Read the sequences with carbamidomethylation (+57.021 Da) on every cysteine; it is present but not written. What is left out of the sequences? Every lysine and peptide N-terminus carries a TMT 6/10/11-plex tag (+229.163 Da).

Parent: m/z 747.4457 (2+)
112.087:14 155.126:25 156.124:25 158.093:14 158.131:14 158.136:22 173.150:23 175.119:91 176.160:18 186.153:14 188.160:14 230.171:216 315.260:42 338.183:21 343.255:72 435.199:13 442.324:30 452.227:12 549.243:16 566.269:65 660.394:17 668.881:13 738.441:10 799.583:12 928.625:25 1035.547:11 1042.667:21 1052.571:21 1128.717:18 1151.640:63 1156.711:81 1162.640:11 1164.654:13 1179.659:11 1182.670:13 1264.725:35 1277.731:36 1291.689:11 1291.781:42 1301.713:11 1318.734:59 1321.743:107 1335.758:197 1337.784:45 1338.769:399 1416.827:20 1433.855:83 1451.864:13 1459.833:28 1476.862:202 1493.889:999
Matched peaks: 175.12 -> y1 +R, 338.18 -> y2 +Y, 452.23 -> y3 +N, 566.27 -> y4 +N, 1052.57 -> y6 +KE, 1151.64 -> y7 +V, 343.26 -> b1 +L, 442.32 -> b2 +V, 799.58 -> b3 +K, 928.63 -> b4 +E, 1042.67 -> b5 +N, 1156.71 -> b6 +N, 660.39 -> b7^2+ +Y, 158.09 -> y1-17, 435.20 -> y3-17, 549.24 -> y4-17, 1035.55 -> y6-17, 315.26 -> a1, 1128.72 -> a6, 738.44 -> precursor-18^2+, 1493.89 -> precursor, 112.09 -> immonium R-17, 230.17 -> cleaved tag
Assignment: LVKENNYR
Match probability: 99%
PTMs: only the fixed ones; Monoisotopic mass: 1492.8768 Da; Mass error: +0.1 ppm; Explained intensity: 56%; Species: Homo sapiens

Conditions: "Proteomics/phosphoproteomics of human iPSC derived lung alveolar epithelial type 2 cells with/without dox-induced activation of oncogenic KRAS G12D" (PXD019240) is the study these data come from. The sample was taken from Homo sapiens. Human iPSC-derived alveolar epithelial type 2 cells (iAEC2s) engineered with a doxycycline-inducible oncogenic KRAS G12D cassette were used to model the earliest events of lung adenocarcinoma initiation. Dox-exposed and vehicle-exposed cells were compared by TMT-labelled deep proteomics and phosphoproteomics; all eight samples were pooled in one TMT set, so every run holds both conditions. Experimental condition: strain: iPSC line with NKX2-1 GFP and SFTPC tdTomato reporters; material: iPSC-derived alveolar epithelial type 2 cells; genotype: doxycycline-inducible KRAS G12D in AAVS1; extract: whole proteome; tmt mix: doxycycline vs vehicle. Cleavage enzyme: trypsin. Instrument used: Q Exactive HF-X. Multiply charged fragments may be listed at their singly charged m/z, since the data were charge-deconvoluted.